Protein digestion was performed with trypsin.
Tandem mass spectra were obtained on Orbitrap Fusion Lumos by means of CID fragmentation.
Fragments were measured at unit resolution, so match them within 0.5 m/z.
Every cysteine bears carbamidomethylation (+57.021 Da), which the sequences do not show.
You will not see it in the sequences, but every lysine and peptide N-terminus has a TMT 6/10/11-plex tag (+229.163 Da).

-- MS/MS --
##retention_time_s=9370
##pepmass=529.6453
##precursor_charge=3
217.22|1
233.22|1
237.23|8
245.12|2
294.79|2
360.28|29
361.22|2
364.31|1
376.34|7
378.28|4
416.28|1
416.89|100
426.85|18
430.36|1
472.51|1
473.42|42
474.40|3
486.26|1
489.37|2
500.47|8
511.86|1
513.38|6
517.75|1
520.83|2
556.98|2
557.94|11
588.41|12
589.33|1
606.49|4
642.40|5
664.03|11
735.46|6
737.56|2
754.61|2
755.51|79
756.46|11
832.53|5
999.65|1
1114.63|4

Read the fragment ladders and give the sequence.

The 3+ precursor ion, m/z 529.6453, has neutral mass 1585.914 Da.

The y series goes from the C-terminus, and its starting value is water plus a proton (19.018):
y1 376.34: +357.32 = K(+229.16)
y2 473.42: +97.08 = P
y3 588.41: +114.99 = D
y4 735.46: +147.05 = F
y5 832.53: +97.07 = P
Subtract the last y ion from the whole peptide (MH+): 754.39 = a gap, not read here

b ions, from the N-terminus, starting at a proton (1.007):
b2 430.36: +429.35 = a gap (could be A + E, or L/I + S, or T + V, after taking off the terminal +229.16, in either order)
b4 642.40: +212.04 = a gap (could be D + P, or L/I + V, in either order)
b5 755.51: +113.11 = L/I
b7 999.65: +244.14 = a gap (could be D + E, or F + P, or L/I + M, or M(+15.99) + P, in either order)
b8 1114.63: +114.98 = D
Interval from the last b ion to the full peptide (MH+ less H2O): 454.28 = a gap (could be K(+229.16) + P, in either order)

What the steps support is <429.35><212.04>LPFDPK; they leave the rest open. Read L as L or I.

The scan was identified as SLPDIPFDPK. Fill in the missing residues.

429.35 = [TMT6plex]-SL (calculated 429.279)
212.04 = PD (calculated 212.080)
The peptide's calculated mass is 1585.912 Da.

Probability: 99%
Matched peaks: 237.23: y(2)++, 294.79: y(3)++, 376.34: y(1), 378.28: b(5)++, 416.89: y(5)++, 426.85: b(6)++, 430.36: b(2), 473.42: y(2), 474.40: y(2) M+1, 500.47: b(7)++, 557.94: b(8)++, 588.41: y(3), 589.33: y(3) M+1, 606.49: b(9)++, 642.40: b(4), 735.46: y(4), 755.51: b(5), 756.46: b(5) M+1, 832.53: y(5), 999.65: b(7), 1114.63: b(8)